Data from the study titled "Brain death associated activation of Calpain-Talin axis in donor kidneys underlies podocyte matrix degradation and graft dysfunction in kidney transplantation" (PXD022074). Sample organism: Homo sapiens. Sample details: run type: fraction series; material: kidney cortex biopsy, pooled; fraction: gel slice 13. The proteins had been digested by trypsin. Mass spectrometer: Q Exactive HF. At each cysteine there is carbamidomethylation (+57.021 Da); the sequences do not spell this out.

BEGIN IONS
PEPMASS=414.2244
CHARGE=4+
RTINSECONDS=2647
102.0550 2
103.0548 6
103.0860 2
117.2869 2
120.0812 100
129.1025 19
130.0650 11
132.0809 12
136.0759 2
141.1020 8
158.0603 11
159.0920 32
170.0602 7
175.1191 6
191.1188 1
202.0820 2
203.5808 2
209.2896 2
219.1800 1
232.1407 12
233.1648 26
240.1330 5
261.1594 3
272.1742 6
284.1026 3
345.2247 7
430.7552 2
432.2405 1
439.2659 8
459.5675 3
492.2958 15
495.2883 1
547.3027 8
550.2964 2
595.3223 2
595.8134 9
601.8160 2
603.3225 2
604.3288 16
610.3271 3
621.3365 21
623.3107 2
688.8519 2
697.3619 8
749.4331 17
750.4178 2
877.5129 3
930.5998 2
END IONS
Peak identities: {"imm. E": 102.0550, "imm. F": 120.0812, "imm. W": 159.0920, "y1": 175.1191, "int NS": 202.0820, "y2": 232.1407, "a2": 233.1648, "b2": 261.1594, "y3": 345.2247, "y7-NH3²⁺": 430.7552, "y7²⁺": 439.2659, "y4": 492.2958, "y9²⁺": 547.3027, "y10-H2O²⁺": 595.3223, "y10-NH3²⁺": 595.8134, "y5-H2O": 603.3225, "y10²⁺": 604.3288, "y5": 621.3365, "y11-NH3²⁺": 688.8519, "y11²⁺": 697.3619, "y6": 749.4331, "y7": 877.5129}
Putative peptide: FIWNSEKKEFLGR [0.99]
Modified residues: none | Molecular formula: C78H116N20O20 | Theoretical neutral mass: 1652.8675 Da | Mass error: +0.6 ppm | Share of listed intensity explained: 72% | Backbone bonds with an ion: 10 of 12 | Taxon: Homo sapiens | Neutral mass: 1652.868 Da